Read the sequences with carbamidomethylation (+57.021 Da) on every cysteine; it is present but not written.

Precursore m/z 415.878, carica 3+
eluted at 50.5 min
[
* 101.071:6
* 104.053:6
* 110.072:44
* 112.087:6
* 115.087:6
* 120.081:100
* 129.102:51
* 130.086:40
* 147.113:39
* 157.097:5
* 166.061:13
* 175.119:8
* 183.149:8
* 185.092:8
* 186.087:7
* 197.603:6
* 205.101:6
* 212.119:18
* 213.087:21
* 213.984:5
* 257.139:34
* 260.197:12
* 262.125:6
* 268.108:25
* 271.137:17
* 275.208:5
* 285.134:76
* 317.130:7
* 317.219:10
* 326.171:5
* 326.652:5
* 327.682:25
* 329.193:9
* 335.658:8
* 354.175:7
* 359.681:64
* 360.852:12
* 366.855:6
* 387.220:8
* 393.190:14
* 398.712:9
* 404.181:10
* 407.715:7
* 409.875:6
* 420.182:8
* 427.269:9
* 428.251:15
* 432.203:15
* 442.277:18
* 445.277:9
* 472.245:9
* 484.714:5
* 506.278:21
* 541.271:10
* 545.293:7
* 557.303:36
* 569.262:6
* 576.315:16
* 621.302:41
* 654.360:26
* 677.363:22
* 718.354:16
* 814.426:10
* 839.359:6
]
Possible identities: {"FHFHTMQGIK": "99%"}
Modified residues: none
Elemental formula: C58H84N16O13S
Theoretical neutral mass: 1244.6124 Da
Bonds covered: 9 of 9
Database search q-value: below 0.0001
From protein: Catalase (katA, A0AAI8ML34)
Position in protein: 213-222
Organism: Helicobacter cinaedi
Residues whose order the peaks leave open: none
Peak assignments:
| m/z | ion |
|---|---|
| 101.071 | immonium Q |
| 104.053 | immonium M |
| 110.072 | immonium H |
| 120.081 | immonium F |
| 129.102 | y1-H2O |
| 130.086 | y1-NH3 |
| 147.113 | y1 |
| 186.087 | internal QG |
| 257.139 | a2 |
| 260.197 | y2 |
| 285.134 | b2 |
| 317.130 | internal MQG |
| 317.219 | y3 |
| 326.652 | b5-H2O²⁺ |
| 335.658 | b5²⁺ |
| 366.855 | y9³⁺ |
| 398.712 | y7-H2O²⁺ |
| 407.715 | y7²⁺ |
| 409.875 | parent-H2O³⁺ |
| 427.269 | y4-H2O |
| 428.251 | y4-NH3 |
| 432.203 | b3 |
| 445.277 | y4 |
| 472.245 | y8-H2O²⁺ |
| 484.714 | b8-H2O²⁺ |
| 541.271 | y9-NH3²⁺ |
| 569.262 | b4 |
| 576.315 | y5 |
| 677.363 | y6 |
| 814.426 | y7 |

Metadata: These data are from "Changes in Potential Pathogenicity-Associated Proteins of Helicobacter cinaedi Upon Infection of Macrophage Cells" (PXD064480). organism=Helicobacter cinaedi CCUG 18818 = ATCC BAA-847. Bacterial cells lysed in SDS/urea, reduced with DTT, alkylated with iodoacetamide, trypsin digested, StageTip desalted; nanoLC on 50 cm C18 column, Q Exactive HF-X DDA top-15 HCD; Mascot and X! Tandem search. The sample: strain: ATCC BAA-847. Proteins were digested with trypsin.